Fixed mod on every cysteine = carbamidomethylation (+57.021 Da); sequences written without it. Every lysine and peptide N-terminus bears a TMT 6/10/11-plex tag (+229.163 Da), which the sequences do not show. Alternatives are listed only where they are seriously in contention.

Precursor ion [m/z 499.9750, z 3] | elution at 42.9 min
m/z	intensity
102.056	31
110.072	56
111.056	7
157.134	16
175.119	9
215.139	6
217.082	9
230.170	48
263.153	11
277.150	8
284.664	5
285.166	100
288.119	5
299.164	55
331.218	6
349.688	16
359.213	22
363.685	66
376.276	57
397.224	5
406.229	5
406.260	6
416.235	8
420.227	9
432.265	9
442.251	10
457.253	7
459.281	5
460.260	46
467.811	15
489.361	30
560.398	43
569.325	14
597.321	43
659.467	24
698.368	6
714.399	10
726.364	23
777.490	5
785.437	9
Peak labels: {"y1 +K": 376.276, "y2 +L": 489.361, "y3 +A": 560.398, "y4 +V": 659.467, "b1 +E": 359.213, "b2 +T": 460.260, "b3 +H": 597.321, "b3^2": 299.164, "b4 +E": 726.364, "b4^2": 363.685, "b5^2 +I": 420.227, "b2-18": 442.251, "a1": 331.218, "a2": 432.265, "a3": 569.325, "a4": 698.368, "imm(E)": 102.056, "imm(H)": 110.072, "whole tag": 230.170}
Proposed peptides:
#1 ETHEIVALK (probable, 95%)
#2 ETHEIVAIK (unlikely, 5%)
Measured neutral mass: 1496.903 Da

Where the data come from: The sample comes from Mus musculus. Experimental condition: material: skeletal muscle. Proteolytic enzyme: trypsin. Tandem mass spectra were obtained on Q Exactive HF.